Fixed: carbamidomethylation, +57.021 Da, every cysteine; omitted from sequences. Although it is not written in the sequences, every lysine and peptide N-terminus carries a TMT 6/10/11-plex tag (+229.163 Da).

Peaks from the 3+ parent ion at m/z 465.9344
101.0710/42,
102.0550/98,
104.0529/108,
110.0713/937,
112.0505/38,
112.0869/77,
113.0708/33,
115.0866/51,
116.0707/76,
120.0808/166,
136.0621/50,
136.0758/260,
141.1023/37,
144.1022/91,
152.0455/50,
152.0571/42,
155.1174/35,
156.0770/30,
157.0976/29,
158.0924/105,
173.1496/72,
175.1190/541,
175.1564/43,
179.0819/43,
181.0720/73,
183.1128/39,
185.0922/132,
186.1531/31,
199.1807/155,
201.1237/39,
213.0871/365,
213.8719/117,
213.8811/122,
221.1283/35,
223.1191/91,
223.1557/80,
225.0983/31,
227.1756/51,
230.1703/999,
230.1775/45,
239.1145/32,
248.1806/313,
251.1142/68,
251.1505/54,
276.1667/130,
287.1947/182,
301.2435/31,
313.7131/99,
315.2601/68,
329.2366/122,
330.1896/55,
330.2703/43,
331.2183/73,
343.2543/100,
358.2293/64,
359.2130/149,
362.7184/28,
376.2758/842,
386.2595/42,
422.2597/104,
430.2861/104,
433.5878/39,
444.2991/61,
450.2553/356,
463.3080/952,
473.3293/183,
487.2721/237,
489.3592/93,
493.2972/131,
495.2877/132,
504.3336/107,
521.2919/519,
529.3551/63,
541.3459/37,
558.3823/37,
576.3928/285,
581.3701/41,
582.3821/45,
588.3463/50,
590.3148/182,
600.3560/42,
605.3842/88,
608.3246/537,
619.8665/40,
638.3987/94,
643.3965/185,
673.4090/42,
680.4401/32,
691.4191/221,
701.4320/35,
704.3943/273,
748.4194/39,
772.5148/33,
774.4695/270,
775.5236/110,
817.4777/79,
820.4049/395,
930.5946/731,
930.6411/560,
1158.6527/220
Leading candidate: GYASPDLSK
Probability: 0.99
Elemental formula: C57[13C]8H104N12[15N]2O19 | Calculated mass: 1394.7811 Da | Bond coverage: 8 of 8 | Protein match: RAF proto-oncogene serine/threonine-protein kinase (RAF1, P04049) | Precursor neutral mass: 1394.781 Da | Stretches of unproven order: none
Peaks accounted for: immonium Y = 136.0758, y2-H2O++ = 223.1557, whole tag = 230.1703, b1 = 287.1947, y1 = 376.2758, a2 = 422.2597, b2 = 450.2553, y2 = 463.3080, a3 = 493.2972, b3 = 521.2919, y3-H2O = 558.3823, y3 = 576.3928, b4-H2O = 590.3148, b4 = 608.3246, y4-H2O = 673.4090, y4 = 691.4191, b6 = 820.4049

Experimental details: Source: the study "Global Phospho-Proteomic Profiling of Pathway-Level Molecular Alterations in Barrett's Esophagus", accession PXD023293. The sample was prepared from Homo sapiens. Experimental condition: material: esophageal biopsy; multiplexed: Barrett's esophagus, paired adjacent normal and non-Barrett's control biopsies. Enzyme used for proteolysis: trypsin. Acquisition instrument: Q Exactive HF-X. Peaks come from MaxQuant's processed lists, in which most multiply charged fragments are given as 1+.